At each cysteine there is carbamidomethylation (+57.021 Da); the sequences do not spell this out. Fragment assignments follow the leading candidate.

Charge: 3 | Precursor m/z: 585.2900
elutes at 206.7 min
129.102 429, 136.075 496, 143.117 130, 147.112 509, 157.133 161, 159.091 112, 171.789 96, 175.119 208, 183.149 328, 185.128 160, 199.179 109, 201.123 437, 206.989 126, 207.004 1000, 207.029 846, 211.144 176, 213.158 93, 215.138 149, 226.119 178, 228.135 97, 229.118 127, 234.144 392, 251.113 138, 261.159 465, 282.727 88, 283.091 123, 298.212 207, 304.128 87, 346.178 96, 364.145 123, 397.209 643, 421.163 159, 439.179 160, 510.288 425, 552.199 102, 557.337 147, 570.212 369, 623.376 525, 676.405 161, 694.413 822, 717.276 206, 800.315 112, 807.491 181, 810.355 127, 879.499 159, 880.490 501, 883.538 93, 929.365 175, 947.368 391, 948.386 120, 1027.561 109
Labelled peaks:
- y1 +K, 147.112
- y2 +S, 234.144
- y3 +Y, 397.209
- y4 +L, 510.288
- y5 +I, 623.376
- y6 +A, 694.413
- y7 +L, 807.491
- b2 +[+42.0106]-AH, 251.113
- b4 +MG, 439.179
- b5 +M, 570.212
- b6 +F, 717.276
- b8 +TE, 947.368
- y1-H2O, 129.102
- y6-H2O, 676.405
- b3-H2O, 364.145
- b4-H2O, 421.163
- b5-H2O, 552.199
- b7-H2O, 800.315
- b8-H2O, 929.365
- int(LA-CO), 157.133
- int(LA), 185.128
- int(LAI), 298.212
- imm. Y, 136.075
Proposed peptide: [+42.0106]-AHMGMFTELAILYSK (confidence 99%)
Mods: acetylation on the N-terminus
Elemental formula: C80H124N18O22S2
Calculated monoisotopic mass: 1752.8579 Da
Precursor mass error: -5.5 ppm
Matched intensity: 53%
Bond coverage: 11 of 14
Precursor neutral mass: 1752.848 Da

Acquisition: The biological material was derived from Homo sapiens. Experimental condition: strain: OVISE; material: cultured cells; genotype: ARID1A mutant with tet-inducible wild-type ARID1A; treatment: vehicle (DMSO); time: 96 h; medium: RPMI 1640 with 10% fetal calf serum. Proteolytic enzyme: trypsin. Fragmentation was carried out by HCD.